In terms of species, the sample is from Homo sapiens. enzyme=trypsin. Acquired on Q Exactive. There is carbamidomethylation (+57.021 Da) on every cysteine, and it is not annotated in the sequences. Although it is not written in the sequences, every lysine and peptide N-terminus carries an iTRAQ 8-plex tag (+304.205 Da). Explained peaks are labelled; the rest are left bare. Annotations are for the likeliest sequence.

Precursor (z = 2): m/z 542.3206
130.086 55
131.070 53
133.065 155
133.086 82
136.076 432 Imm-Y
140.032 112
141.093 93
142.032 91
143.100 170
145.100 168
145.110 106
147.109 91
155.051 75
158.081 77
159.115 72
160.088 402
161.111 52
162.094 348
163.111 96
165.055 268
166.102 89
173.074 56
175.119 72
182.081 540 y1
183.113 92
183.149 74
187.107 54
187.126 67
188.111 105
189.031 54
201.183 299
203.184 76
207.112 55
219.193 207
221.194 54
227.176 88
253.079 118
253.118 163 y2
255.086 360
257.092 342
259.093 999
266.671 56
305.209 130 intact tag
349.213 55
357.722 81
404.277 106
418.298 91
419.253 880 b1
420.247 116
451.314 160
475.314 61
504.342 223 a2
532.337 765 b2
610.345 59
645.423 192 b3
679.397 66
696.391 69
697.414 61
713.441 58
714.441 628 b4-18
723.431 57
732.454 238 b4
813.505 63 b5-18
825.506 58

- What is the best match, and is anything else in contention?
  NLLSVAY, 98%